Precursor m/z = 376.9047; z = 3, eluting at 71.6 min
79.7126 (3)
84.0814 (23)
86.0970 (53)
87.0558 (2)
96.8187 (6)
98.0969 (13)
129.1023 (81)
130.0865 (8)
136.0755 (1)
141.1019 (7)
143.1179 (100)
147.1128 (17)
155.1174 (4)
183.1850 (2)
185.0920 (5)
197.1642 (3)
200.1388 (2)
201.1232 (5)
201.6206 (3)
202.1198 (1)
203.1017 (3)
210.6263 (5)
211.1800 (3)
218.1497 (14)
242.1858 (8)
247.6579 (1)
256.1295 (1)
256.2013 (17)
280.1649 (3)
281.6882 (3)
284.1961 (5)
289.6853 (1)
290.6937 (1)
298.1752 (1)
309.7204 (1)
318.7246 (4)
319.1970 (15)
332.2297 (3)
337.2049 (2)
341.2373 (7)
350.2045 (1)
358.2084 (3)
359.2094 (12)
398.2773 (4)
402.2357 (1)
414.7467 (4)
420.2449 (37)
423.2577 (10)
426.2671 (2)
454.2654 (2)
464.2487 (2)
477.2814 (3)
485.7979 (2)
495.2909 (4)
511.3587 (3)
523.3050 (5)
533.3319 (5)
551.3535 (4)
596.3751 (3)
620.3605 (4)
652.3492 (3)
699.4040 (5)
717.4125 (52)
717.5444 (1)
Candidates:
* [+57.0215]-LLKPSITTAK - medium, 70%
Peak assignments:
147.1128,y(1)
218.1497,y(2)
319.1970,y(3)
420.2449,y(4)
210.6263,y(4)²⁺
533.3319,y(5)
620.3605,y(6)
717.4125,y(7)
359.2094,y(7)²⁺
423.2577,y(8)²⁺
284.1961,b(2)
596.3751,b(5)
129.1023,y(1)-H2O
130.0865,y(1)-NH3
200.1388,y(2)-H2O
201.1232,y(2)-NH3
402.2357,y(4)-H2O
201.6206,y(4)-H2O²⁺
699.4040,y(7)-H2O
350.2045,y(7)-H2O²⁺
414.7467,y(8)-NH3²⁺
289.6853,b(5)-H2O²⁺
143.1179,a(1)
256.2013,a(2)
185.0920,internal-PS
203.1017,internal-TT
242.1858,internal-LK
280.1649,internal-PSI-H2O
298.1752,internal-PSI
426.2671,internal-LKPS
84.0814,K-NH3 immonium
86.0970,L/I immonium
202.1198,y(4)-H2O²⁺ 13C

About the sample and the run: Recorded for this sample: organism: Synechococcus; treatment: uninfected. Protein cleavage by trypsin. Instrument used: Q Exactive. Fragmentation used: HCD.